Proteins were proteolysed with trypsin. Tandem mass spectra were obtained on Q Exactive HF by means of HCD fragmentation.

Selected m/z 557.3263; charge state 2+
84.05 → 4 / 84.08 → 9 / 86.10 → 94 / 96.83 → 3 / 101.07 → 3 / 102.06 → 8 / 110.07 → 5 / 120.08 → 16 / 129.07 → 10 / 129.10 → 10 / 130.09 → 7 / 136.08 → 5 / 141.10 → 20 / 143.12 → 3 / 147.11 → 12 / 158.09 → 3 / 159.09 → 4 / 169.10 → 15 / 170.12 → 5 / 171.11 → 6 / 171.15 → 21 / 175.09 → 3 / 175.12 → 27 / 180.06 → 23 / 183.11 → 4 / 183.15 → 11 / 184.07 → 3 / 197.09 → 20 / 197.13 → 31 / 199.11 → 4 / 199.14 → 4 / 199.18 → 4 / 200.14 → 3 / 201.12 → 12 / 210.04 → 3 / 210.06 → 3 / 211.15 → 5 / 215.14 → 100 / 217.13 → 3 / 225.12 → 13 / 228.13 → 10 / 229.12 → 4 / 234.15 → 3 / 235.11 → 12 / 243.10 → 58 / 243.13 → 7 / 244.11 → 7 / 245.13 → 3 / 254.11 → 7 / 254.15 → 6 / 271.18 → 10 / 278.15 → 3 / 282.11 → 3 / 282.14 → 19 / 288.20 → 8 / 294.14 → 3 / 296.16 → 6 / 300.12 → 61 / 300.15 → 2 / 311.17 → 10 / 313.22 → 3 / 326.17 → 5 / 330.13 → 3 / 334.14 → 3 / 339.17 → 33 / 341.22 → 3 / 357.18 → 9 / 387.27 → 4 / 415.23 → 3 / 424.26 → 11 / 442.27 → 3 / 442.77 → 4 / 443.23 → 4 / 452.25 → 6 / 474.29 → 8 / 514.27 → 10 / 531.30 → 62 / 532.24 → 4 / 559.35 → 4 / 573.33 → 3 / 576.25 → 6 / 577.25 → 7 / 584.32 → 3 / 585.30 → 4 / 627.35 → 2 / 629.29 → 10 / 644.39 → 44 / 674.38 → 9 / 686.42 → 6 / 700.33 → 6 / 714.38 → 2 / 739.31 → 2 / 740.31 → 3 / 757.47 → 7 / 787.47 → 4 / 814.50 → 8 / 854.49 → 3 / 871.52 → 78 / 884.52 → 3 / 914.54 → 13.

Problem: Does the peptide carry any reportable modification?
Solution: Modifications to report: none.

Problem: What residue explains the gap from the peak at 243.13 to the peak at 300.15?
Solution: Between the peaks lies a gap of 57.02, matching glycine (G), for which the residue mass is 57.02.

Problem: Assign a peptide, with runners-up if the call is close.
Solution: EIGGLIGWLR
Match confidence: secure
Alternatives: nothing close

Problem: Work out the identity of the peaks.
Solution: 84.05 is imm. E-H2O | 86.10 is imm. L/I | 102.06 is a1 | 143.12 is int. IG-CO | 158.09 is y1-NH3 | 159.09 is imm. W | 171.11 is int. IG | 175.12 is y1 | 215.14 is a2 | 225.12 is b2-H2O | 228.13 is int. IGG | 243.13 is b2 | 244.11 is int. GW | 271.18 is y2-NH3 | 282.14 is b3-H2O | 288.20 is y2 | 300.15 is b3 | 339.17 is b4-H2O | 341.22 is int. IGGL | 452.25 is b5-H2O | 474.29 is y3 | 514.27 is y4-NH3 | 531.30 is y4 | 644.39 is y5 | 757.47 is y6 | 814.50 is y7 | 854.49 is y8-NH3 | 871.52 is y8

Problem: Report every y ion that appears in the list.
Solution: y1, y2, y3, y4, y5, y6, y7 and y8.

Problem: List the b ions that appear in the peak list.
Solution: b2 and b3.